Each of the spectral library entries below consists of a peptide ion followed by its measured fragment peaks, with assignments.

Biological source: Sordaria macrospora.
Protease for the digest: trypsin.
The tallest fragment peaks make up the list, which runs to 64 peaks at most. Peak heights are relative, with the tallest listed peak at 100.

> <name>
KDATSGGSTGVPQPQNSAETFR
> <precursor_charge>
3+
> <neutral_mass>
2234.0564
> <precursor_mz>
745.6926
         m/e    intensity          Ion
    1049.501          100           y9
     961.459           39          b11
     226.119           28       b2-H2O
    1274.611           21          y11
     824.389           16           y7
     862.390           13          b10
    1490.686           10
     943.449            9      b11-H2O
     933.462            8          a11
    1032.478            7       y9-NH3
     198.124            7
    1186.573            7          b13
    1257.578            6      y11-NH3
     710.346            5           y6
     952.451            5           y8
     595.294            4
     844.383            4      b10-H2O
     925.436            3
     623.316            3           y5
     423.240            3
    1177.559            2          y10
    1159.561            2
     935.425            2       y8-NH3
    1160.543            2      y10-NH3
    1239.569            2
     805.371            2           b9
     552.278            2           y4
     826.375            2
     525.755            2
     638.311            2
     175.119            2           y1
     594.792            1
    1161.533            1
     807.361            1       y7-NH3
     340.161            1     int. PQN
    1031.498            1       y9-H2O
     907.425            1
     704.321            1           b8
    1168.565            1      b13-H2O
     617.287            1           b7
     917.425            1
//
Match probability: 99%

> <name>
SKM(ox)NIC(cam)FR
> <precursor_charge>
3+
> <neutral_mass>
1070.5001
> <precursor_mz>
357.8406
         m/e    intensity          Ion
     482.217          100           y3
      86.097           81      Imm-L/I
     322.188           38           y2
     477.212           28           b4
     129.103           25
     175.118           20           y1
     460.186           13       b4-NH3
      84.081           12    Imm-K-NH3
     360.029           11
     216.134           11           b2
     465.188            9       y3-NH3
     133.043            8   Imm-C(cam)
     273.141            8
     492.202            7
     413.215            5     b4-CH4SO
     280.112            5
     595.308            4
     305.162            4       y2-NH3
     136.076            4
     605.291            4
     432.194            4
     281.652            4
     120.081            4        Imm-F
     635.082            3
      90.973            3
     414.773            3
     110.072            3
     126.426            3
     158.094            3       y1-NH3
     170.701            3
     116.017            2
     126.454            2
     198.585            2
     130.087            2
     126.435            2
      91.012            2
      74.447            2
      82.525            2
//
Match probability: 99%

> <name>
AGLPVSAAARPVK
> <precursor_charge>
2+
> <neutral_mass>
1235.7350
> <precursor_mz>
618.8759
         m/e    intensity          Ion
     799.478          100           y8
     498.303           79        y10++
     995.593           51          y10
     169.134           36   int. PV-CO
      86.095           30      Imm-L/I
     197.129           23      int. PV
     898.549           22           y9
     712.450           19           y7
     641.412           19           y6
     101.071           12           a2
     570.374           12           y5
     792.395           11
     906.478            9
     842.477            9
     233.166            8
     284.160            7     int. PVS
     671.380            7
     242.150            6           b3
     554.845            6        y11++
     185.092            6
     313.151            6
     244.166            6
     343.235            6           y3
     130.086            5       y1-NH3
     508.772            5
     478.232            4
     976.424            4
     729.392            4
     147.113            4           y1
     679.351            4
     499.334            4           y4
     489.296            4    y10-H2O++
     867.501            4
     460.206            3
     331.163            3
     214.156            3           a3
     129.102            3       y1-H2O
     203.103            3
     230.114            3     int. SAA
     410.276            3           a5
     849.497            3
     175.107            3
     978.572            3      y10-NH3
     197.009            3
     728.399            2
     120.082            2
     614.342            2
     970.509            2
     339.204            2           b4
     197.031            2
     894.500            2
     449.776            2         y9++
     337.187            2
     497.299            2
    1017.508            2
     591.324            2
     327.201            2
     840.360            2
     126.470            2
     412.217            2
     770.451            2
     289.239            2
     438.272            2           b5
     457.246            2
//
Match probability: 99%

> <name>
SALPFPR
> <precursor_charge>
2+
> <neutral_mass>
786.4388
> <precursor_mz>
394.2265
         m/e    intensity          Ion
     516.293          100           y4
      86.097           92      Imm-L/I
     159.076           28           b2
     258.650           27         y4++
     131.082           18           a2
     272.171           17           y2
     157.133           16   int. AL-CO
     255.145           12       y2-NH3
      70.065           11        Imm-P
     419.237            8           y3
     217.133            7   int. PF-CO
     456.317            5
     245.129            5      int. PF
     227.139            5
     629.376            5           y5
     603.350            5
     175.119            4           y1
     185.128            4      int. AL
     423.269            3
     120.081            3        Imm-F
     539.358            3
     197.129            3
     147.113            2
     260.197            2
     315.193            2         y5++
      72.081            2
      60.045            2           a1
     499.265            2       y4-NH3
     129.102            2
      56.050            2
     402.215            2       y3-NH3
     187.144            2
     115.087            2
     344.165            1
     245.096            1
     130.087            1
      84.081            1
     183.149            1
//
Match probability: 99%

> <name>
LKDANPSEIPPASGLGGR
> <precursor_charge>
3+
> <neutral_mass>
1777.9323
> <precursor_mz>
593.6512
         m/e    intensity          Ion
     811.441          100           y9
     714.388           50           y8
     855.418           23           b8
     968.504           22           b9
     617.336            9           y7
     546.299            9           y6
     357.697            9         y8++
     795.360            8
     173.128            7
     542.293            4           b5
     129.102            4
     837.409            4       b8-H2O
     314.134            3     int. PSE
     459.268            3           y5
     950.484            3       b9-H2O
     926.432            3
     525.268            2       b5-NH3
     427.217            2    int. PSEI
     201.123            2
     793.426            2       y9-H2O
     175.119            2           y1
     180.101            2
     838.395            2       b8-NH3
     639.344            2           b6
     940.501            2
     136.075            2
     296.123            2 int. PSE-H2O
     289.160            2           y3
     141.102            2   int. PA-CO
     538.260            2
     169.097            1      int. PA
     951.475            1       b9-NH3
     885.482            1
     871.429            1
     738.348            1
    1223.568            1
     667.313            1
     196.333            1
     794.412            1       y9-NH3
     783.414            1
//
Match probability: 99%